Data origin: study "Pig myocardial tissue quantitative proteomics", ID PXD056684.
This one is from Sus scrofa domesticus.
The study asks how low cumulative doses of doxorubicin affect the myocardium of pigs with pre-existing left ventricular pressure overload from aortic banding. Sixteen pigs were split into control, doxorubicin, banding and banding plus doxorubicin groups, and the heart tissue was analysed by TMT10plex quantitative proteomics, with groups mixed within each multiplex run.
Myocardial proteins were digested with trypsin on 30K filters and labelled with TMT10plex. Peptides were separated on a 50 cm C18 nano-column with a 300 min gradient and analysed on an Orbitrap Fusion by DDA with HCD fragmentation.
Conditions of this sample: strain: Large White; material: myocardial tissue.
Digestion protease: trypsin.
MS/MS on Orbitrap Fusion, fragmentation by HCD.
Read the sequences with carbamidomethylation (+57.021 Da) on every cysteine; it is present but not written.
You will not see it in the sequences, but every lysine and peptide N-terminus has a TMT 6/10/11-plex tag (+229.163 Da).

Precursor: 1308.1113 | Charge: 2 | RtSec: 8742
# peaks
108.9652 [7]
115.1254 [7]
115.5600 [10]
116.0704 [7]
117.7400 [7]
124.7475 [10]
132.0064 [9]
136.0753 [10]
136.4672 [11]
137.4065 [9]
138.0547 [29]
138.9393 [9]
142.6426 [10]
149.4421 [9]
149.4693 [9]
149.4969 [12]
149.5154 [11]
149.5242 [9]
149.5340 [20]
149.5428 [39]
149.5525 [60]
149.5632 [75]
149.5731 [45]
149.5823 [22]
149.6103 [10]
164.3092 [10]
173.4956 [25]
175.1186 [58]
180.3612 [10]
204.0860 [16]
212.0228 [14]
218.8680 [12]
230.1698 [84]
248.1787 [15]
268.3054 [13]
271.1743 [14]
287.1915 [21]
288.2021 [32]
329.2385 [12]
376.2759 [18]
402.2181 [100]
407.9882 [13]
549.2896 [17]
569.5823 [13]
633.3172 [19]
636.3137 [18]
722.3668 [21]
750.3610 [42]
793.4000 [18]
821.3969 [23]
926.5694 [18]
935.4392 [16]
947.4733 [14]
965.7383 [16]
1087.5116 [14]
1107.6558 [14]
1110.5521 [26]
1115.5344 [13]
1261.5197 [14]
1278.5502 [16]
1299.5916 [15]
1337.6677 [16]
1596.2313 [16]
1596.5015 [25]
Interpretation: GDFSNANNNDNIYSQVSEELR - high
Elemental formula: C106[13C]4H168N31[15N]O42
Calculated mass: 2614.2098 Da
Share of listed intensity explained: 43%
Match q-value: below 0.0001
Ions assigned: 175.12 is y1 | 288.20 is y2 | 633.32 is y5 | 947.47 is y8 | 1337.67 is y11 | 287.19 is b1 | 402.22 is b2 | 549.29 is b3 | 636.31 is b4 | 750.36 is b5 | 821.40 is b6 | 935.44 is b7 | 1278.55 is b10 | 271.17 is y2-NH3 | 1261.52 is b10-NH3 | 722.37 is a5 | 793.40 is a6 | 1299.59 is p-NH3++ | 136.08 is immonium Y | 230.17 is tag ion